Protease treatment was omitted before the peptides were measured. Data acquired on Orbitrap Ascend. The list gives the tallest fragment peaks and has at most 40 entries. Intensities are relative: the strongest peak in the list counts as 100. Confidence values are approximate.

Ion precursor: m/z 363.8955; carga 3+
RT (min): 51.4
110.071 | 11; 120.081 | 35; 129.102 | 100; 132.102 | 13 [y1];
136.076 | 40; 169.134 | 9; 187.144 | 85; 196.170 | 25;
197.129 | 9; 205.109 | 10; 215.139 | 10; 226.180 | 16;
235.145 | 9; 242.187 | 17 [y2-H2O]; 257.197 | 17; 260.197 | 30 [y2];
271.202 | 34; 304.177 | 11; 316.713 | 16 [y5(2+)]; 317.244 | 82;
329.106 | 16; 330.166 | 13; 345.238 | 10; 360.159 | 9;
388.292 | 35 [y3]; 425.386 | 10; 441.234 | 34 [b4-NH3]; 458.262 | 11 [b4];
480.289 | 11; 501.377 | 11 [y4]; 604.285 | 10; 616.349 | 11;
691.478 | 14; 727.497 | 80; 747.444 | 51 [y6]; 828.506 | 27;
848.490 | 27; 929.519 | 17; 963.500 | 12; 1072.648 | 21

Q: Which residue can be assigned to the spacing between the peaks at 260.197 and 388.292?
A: The match is lysine (K): gap 128.095, residue mass 128.095.

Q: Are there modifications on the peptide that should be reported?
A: No modifications to list.

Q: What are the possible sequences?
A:
* KTLDMIKKI (0.98)

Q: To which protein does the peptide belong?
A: Putative endoplasmin-like protein (HSP90B2P, Q58FF3), residues 124 to 132 (shared; other genes: 1).

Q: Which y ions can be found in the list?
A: y1, y2, y3, y4, y5 and y6.

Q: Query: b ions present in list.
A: b4.